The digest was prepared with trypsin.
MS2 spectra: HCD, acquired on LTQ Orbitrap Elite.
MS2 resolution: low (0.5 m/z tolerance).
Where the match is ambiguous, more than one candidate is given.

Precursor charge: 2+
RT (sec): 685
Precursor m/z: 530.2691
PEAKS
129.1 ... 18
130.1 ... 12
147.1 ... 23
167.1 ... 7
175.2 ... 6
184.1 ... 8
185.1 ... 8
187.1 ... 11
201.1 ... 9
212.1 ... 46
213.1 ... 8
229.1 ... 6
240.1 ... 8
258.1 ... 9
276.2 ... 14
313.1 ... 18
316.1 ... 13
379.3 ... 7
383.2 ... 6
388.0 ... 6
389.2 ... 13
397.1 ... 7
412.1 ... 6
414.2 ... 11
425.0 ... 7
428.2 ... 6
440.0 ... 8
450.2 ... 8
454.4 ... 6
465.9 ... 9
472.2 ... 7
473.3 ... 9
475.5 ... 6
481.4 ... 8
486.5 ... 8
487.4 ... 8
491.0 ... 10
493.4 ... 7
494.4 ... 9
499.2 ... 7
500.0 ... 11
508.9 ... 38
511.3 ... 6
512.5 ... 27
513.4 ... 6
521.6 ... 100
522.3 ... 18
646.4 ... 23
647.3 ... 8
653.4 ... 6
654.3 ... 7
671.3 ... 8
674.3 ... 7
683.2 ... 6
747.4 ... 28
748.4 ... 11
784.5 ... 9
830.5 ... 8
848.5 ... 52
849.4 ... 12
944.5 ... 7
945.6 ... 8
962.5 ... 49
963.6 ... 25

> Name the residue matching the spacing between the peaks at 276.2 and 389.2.
The step is 113.0; leucine or isoleucine (L/I) has residue mass 113.1 and matches it.

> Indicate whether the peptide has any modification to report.
No, none.

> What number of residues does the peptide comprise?
It has 9 residues.

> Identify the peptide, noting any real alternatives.
NPSDEKLEK - near certain, 99%

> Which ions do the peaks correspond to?
y1-H2O 129.1, y1 147.1, a2 184.1, b2 212.1, y2-H2O 258.1, y2 276.2, y3 389.2, b4-NH3 397.1, b4 414.2, y8(2+) 473.3, p-H2O(2+) 521.6, y5 646.4, y5 M+1 647.3, b6-H2O 653.4, b6-NH3 654.3, b6 671.3, b7 784.5, y7 848.5, y7 M+1 849.4, y8 945.6

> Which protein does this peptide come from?
ABC transporter related (Ccel_0123, B8I4F7, Ruminiclostridium cellulolyticum), residues 111 to 119.